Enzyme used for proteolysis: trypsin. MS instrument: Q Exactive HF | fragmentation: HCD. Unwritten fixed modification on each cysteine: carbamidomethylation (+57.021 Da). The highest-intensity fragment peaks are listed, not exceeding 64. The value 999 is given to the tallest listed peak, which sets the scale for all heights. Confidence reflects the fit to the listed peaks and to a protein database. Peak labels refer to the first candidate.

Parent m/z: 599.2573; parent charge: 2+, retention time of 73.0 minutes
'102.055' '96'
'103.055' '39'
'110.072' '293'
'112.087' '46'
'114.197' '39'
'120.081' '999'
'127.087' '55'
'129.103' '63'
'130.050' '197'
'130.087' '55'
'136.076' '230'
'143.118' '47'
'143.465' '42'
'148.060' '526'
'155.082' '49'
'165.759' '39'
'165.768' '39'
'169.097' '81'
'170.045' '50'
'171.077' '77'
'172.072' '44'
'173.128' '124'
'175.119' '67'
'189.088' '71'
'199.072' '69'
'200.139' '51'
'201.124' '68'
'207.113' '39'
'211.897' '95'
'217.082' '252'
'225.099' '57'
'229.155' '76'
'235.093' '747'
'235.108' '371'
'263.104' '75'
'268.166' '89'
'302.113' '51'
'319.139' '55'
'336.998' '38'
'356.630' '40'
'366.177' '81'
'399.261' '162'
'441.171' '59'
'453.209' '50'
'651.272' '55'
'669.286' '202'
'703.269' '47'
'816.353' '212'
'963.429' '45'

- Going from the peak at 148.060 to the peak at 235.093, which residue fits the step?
  The difference is 87.033, which corresponds to serine (S), residue mass 87.032.

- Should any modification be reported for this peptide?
  None.

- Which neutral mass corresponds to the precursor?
  The expression (m/z − 1.00728) × 2 evaluates to 1196.500 Da.

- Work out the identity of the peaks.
  102.055 is imm(E) | 110.072 is imm(H) | 120.081 is imm(F) | 130.050 is y1-H2O | 148.060 is y1 | 171.077 is internal ST-H2O | 189.088 is internal ST | 201.124 is a2 | 207.113 is internal FS-CO | 217.082 is y2-H2O | 225.099 is internal HS | 235.093 is y2 | 235.108 is internal FS | 263.104 is internal DF | 366.177 is b3 | 441.171 is internal DHST | 453.209 is b4 | 651.272 is b6-H2O | 669.286 is b6 | 816.353 is b7 | 963.429 is b8

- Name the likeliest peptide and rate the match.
  LDHSTDFFSE
Certainty: secure, 99%
Not ruled out: none

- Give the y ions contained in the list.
  y1 and y2.